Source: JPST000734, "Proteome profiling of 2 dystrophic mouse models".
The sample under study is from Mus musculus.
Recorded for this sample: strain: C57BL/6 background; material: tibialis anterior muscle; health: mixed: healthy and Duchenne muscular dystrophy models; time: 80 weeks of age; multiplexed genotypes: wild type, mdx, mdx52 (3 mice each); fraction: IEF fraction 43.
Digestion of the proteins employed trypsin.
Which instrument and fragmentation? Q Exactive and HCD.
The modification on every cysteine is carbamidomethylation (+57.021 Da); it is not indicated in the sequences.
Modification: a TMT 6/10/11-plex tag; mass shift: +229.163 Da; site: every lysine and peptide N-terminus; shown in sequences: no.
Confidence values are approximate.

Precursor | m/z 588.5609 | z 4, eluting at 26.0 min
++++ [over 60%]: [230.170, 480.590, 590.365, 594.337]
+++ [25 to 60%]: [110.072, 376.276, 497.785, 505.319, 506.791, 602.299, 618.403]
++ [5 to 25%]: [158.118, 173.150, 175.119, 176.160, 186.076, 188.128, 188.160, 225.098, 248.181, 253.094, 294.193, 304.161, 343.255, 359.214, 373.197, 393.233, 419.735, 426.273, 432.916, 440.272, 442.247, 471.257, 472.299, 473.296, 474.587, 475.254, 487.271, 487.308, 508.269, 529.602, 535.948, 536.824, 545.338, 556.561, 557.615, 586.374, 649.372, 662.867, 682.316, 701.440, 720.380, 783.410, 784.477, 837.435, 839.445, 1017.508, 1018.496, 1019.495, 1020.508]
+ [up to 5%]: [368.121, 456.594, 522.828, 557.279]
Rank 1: EQDIKDHDM(ox)M(ox)LEK
Confidence: 99%
Modifications: oxidation on M9 and oxidation on M10
Formula: C91[13C]12H170N21[15N]3O33S2
Calculated monoisotopic mass: 2350.2117 Da
Bonds covered: 11 of 12
Protein: Guanylate-binding protein 9 (Gbp9, Q8BTS3)
Residues: 535-547
Organism: Mus musculus
Stretches of unproven order: I4-K5
Matched peaks: 110.072 = imm H | 230.170 = whole tag | 359.214 = b1+ | 368.121 = int DHD | 376.276 = y1+ | 442.247 = b7+++ | 480.590 = b8+++ | 487.271 = b2+ | 487.308 = y2-H2O+ | 505.319 = y2+ | 529.602 = b9+++ | 536.824 = b5++ | 586.374 = int DIK | 594.337 = b6++ | 602.299 = b3+ | 618.403 = y3+ | 662.867 = b7++ | 701.440 = y4-CH4SO+ | 720.380 = b8++